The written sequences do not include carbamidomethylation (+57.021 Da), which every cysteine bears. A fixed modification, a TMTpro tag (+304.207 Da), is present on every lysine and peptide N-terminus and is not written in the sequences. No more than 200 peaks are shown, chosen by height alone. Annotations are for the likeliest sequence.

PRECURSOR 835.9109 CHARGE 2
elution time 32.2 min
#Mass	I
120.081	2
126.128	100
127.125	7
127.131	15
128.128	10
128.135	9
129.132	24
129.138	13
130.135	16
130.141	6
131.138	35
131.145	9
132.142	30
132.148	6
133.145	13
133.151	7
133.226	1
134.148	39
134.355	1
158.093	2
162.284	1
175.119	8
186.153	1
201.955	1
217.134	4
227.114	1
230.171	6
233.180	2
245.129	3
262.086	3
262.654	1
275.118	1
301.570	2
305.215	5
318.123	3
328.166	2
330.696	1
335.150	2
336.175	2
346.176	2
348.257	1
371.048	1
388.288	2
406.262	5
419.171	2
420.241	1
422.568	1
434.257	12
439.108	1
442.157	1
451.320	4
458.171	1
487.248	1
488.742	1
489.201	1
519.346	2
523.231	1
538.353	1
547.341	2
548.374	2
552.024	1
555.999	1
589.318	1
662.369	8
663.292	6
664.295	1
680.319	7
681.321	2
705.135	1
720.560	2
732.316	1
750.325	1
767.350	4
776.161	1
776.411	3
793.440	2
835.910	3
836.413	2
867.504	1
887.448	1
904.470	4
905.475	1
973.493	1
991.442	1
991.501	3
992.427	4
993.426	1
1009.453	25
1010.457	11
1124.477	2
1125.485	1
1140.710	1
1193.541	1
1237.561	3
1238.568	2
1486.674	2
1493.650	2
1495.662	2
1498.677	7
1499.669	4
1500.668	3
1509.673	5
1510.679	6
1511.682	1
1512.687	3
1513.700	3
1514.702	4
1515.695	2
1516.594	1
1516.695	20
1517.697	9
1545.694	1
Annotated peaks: 175.119 (y1 +R) | 335.150 (y2 +C) | 680.319 (y5 +PFT) | 767.350 (y6 +S) | 1009.453 (y8 +NQ) | 1124.477 (y9 +D) | 1237.561 (y10 +L) | 434.257 (b1 +E) | 547.341 (b2 +L) | 662.369 (b3 +D) | 776.411 (b4 +N) | 904.470 (b5 +Q) | 991.501 (b6 +S) | 158.093 (y1-NH3) | 318.123 (y2-NH3) | 419.171 (y3-NH3) | 663.292 (y5-NH3) | 750.325 (y6-NH3) | 991.442 (y8-H2O) | 992.427 (y8-NH3) | 887.448 (b5-NH3) | 973.493 (b6-H2O) | 406.262 (a1) | 519.346 (a2) | 835.910 (parent++) | 217.134 (PF-CO internal) | 245.129 (PF internal) | 262.086 (TC internal) | 328.166 (PFT-H2O internal) | 346.176 (PFT internal) | 120.081 (immonium F) | 305.215 (whole tag) | 126.128 (reporter) | 127.125 (reporter) | 127.131 (reporter) | 128.128 (reporter) | 128.135 (reporter) | 129.132 (reporter) | 129.138 (reporter) | 130.135 (reporter) | 130.141 (reporter) | 131.138 (reporter) | 131.145 (reporter) | 132.142 (reporter) | 132.148 (reporter) | 133.145 (reporter) | 133.151 (reporter) | 134.148 (reporter) | 664.295 (y5-NH3 isotope) | 681.321 (y5 isotope) | 836.413 (parent++ isotope) | 905.475 (b5 isotope) | 993.426 (y8-NH3 isotope) | 1010.457 (y8 isotope) | 1125.485 (y9 isotope) | 1238.568 (y10 isotope)
Sequence: ELDNQSPFTCR
Confidence: secure, 99%
Molecular formula: C64[13C]7H112N18[15N]2O24S | Mass error: +1.1 ppm | Bonds covered: 8 of 10 | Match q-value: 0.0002 | Protein's organism: Rattus norvegicus | Neutral mass: 1669.807 Da | Order taken from the database: P7-T9

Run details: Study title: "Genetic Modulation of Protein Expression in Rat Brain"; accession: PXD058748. The analysed material came from Rattus norvegicus. Conditions of this sample: material: whole brain. The protease used was trypsin. Acquisition details: instrument Orbitrap Fusion, fragmentation HCD.